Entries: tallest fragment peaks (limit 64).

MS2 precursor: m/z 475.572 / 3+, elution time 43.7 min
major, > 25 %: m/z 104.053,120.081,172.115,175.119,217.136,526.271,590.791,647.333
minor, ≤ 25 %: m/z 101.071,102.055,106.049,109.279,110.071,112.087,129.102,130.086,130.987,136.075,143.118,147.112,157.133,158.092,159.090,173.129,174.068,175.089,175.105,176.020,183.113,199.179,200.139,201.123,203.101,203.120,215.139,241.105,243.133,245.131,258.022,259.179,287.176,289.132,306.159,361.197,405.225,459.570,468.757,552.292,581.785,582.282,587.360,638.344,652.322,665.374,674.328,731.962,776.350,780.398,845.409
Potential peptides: {"MLEDRDLFVMR": "99%"}
Elemental formula: C61H101N17O18S2
Matched intensity: 73%
Source protein: Eukaryotic translation initiation factor 3 subunit A (EIF3A, Q14152)
Protein's organism: Homo sapiens
Observed mass: 1423.694 Da
Residues the ladder does not order: none
Fragment annotation:
647.333	y10++
590.791	y9++
104.053	immonium M
217.136	a2
175.119	y1
120.081	immonium F
526.271	y8++
468.757	y7++
582.282	y9-NH3++
405.225	y3
306.159	y2
552.292	y4
665.374	y5
245.131	b2
158.092	y1-NH3
581.785	y9-H2O++
780.398	y6
102.055	immonium E
289.132	y2-NH3
215.139	int LE-CO
243.133	int LE
203.120	y3++
112.087	immonium R-NH3

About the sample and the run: Sample organism: Homo sapiens. Conditions of this sample: strain: M9-ENL1; material: cell lysate; extract: neutravidin pull-down with biotinylated micheliolide probe. Enzyme: trypsin. Instrument and fragmentation method: Q Exactive Plus, HCD.